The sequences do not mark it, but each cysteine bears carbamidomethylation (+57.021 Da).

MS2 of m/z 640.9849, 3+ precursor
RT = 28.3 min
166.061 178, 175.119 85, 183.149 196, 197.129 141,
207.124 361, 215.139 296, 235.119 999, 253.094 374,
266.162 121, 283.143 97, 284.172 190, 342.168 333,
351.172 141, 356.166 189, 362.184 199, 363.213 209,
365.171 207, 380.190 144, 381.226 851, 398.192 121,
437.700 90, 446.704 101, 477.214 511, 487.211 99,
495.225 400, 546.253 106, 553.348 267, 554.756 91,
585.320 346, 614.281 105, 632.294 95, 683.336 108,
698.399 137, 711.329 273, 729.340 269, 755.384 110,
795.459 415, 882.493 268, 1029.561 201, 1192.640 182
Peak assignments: 207.12 -> internal PH-CO; 215.14 -> a2; 235.12 -> internal PH; 253.09 -> internal HD; 266.16 -> y2-H2O; 284.17 -> y2; 356.17 -> b6-H2O 2+; 362.18 -> b3-H2O; 365.17 -> b6 2+; 380.19 -> b3; 381.23 -> y3; 437.70 -> b7-H2O 2+; 446.70 -> b7 2+; 477.21 -> b4-H2O; 487.21 -> internal HDPH; 495.23 -> b4; 554.76 -> b9-H2O 2+; 585.32 -> y5; 698.40 -> y6; 711.33 -> b6-H2O; 729.34 -> b6; 795.46 -> y7; 882.49 -> y8; 1029.56 -> y9; 1192.64 -> y10
Rank 1: ELHDPHYFSPIGFPHK
Reliability: 99%
Bonds covered: 10 of 15; Protein match: Clusterin (Clu, Q06890); Position in protein: 198-213; Species: Mus musculus

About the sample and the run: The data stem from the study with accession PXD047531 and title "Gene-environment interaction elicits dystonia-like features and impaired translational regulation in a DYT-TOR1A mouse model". Material from Mus musculus was analysed. Tissue lysed in RIPA buffer, acetone precipitated, reduced and alkylated, separated by SDS-PAGE, each lane cut into 15 slices and digested in-gel with trypsin; nanoLC-MS/MS on Orbitrap Fusion, 30 min C18 gradient, HCD, data-dependent label-free acquisition. Sample details: material: cerebral cortex; treatment: naive (no nerve injury); fraction: 5. Protein digestion was performed with trypsin. The measurements used Orbitrap Fusion as the mass spectrometer and HCD for fragmentation.